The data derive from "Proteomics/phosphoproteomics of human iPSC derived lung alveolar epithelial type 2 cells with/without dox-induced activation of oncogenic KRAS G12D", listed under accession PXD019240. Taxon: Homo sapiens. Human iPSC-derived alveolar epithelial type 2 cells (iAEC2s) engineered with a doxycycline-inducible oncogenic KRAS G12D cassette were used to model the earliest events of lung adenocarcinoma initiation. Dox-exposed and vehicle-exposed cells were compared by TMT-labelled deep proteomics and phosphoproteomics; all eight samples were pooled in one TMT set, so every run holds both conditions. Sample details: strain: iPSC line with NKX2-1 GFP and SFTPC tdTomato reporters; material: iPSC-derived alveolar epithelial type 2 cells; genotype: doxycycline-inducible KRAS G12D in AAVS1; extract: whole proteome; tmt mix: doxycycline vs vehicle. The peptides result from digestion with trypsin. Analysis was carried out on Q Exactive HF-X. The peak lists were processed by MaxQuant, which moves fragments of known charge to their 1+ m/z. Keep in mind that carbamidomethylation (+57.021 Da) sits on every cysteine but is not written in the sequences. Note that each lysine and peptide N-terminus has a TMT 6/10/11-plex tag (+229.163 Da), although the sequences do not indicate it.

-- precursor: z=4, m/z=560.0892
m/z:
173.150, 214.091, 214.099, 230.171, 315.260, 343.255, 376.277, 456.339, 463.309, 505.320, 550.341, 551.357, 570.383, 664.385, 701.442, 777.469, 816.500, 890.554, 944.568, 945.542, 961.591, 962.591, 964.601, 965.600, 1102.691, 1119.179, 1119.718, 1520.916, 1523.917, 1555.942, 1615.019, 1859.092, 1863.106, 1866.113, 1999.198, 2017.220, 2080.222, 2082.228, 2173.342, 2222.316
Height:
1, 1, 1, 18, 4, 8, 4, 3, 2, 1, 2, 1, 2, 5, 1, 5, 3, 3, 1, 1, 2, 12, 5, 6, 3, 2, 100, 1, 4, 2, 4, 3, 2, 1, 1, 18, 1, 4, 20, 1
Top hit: NKDEVKAM(ox)IEK
Confidence: probable
Chemical formula: C87[13C]16H177N19[15N]4O28S
Calculated monoisotopic mass: 2236.3272 Da
Bonds covered: 5 of 10
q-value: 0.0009
Source protein: Poly [ADP-ribose] polymerase 1 (PARP1, P09874)
Taxon: Homo sapiens
Neutral mass: 2236.328 Da
Ions assigned: 230.17 -> intact tag; 376.28 -> y1; 505.32 -> y2; 701.44 -> b6^2; 816.50 -> b3; 945.54 -> b4; 1119.18 -> parent^2; 1555.94 -> b8-CH4SO